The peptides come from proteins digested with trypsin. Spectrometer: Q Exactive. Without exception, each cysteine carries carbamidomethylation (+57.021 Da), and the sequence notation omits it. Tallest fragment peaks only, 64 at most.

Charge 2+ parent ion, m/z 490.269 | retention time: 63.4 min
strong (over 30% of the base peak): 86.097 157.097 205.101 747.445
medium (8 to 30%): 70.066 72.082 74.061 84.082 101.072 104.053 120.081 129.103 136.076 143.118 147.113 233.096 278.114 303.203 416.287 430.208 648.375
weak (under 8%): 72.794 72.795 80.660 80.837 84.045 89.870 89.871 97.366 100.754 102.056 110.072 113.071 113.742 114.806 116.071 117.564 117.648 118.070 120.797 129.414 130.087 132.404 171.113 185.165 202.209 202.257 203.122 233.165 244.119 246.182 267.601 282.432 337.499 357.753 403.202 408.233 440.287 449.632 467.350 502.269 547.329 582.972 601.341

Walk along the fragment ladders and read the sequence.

The precursor, m/z 490.269 with charge state 2+, has neutral mass 978.523 Da.

In the y series, reading runs from the C-terminus and begins at water plus a proton (19.018):
y1 147.113: +128.095 = K
y2 246.182: +99.069 = V
y3 303.203: +57.021 = G
y4 416.287: +113.084 = L/I
y5 547.329: +131.042 = M
y6 648.375: +101.046 = T
y7 747.445: +99.070 = V
MH+ - last y ion: 232.09 = possibly M + T

Putting the steps together: <gap 232.09>VTMLGVK. This is not a full sequence. Any L could be I.

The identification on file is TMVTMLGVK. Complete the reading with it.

TM weighs 232.088, for the gap of 232.09.
The whole peptide comes to 978.524 Da, against 978.523 measured.

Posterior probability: 99%
Peaks accounted for:
y1	147.113
y2	246.182
y3	303.203
y4	416.287
y5	547.329
y6	648.375
y7	747.445
b2	233.096
y1-H2O	129.103
y1-NH3	130.087
a1	74.061
a2	205.101
internal-LG-CO	143.118
internal-GV	157.097
internal-LG	171.113
internal-TMLG	403.202
imm V	72.082
imm K-NH3	84.082
imm L/I	86.097
imm M	104.053